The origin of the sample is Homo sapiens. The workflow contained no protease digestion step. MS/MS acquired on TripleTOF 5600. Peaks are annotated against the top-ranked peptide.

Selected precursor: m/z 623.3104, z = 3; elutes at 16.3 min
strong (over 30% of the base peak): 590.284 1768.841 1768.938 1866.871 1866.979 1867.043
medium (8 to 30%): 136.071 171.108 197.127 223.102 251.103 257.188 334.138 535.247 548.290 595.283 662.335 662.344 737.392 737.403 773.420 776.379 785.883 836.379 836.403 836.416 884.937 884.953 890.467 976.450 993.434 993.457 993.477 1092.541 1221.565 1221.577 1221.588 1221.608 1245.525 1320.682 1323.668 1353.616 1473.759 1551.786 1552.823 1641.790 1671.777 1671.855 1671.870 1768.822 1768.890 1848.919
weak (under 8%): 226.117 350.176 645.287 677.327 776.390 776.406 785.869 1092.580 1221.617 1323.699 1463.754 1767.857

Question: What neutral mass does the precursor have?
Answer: 1866.909 Da. Working: subtract the proton mass 1.00728 from the m/z, then multiply by 3.

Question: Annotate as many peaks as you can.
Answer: 662.344 = y6 | 890.467 = y8 +LD | 993.457 = y9 +C | 1092.541 = y10 +V | 1221.577 = y11 +E | 1320.682 = y12 +V | 785.869 = y14++ +SY | 1671.777 = y15 +T | 836.403 = y15++ | 1768.841 = y16 +P | 884.937 = y16++ | 590.284 = y16+++ | 197.127 = b2 +VP | 548.290 = b5 +TSY | 776.379 = b7 +VE | 976.450 = y9-NH3 | 350.176 = internal-SYV

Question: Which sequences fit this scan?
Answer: VPTSYVEVCLDKNAKDS - 0.99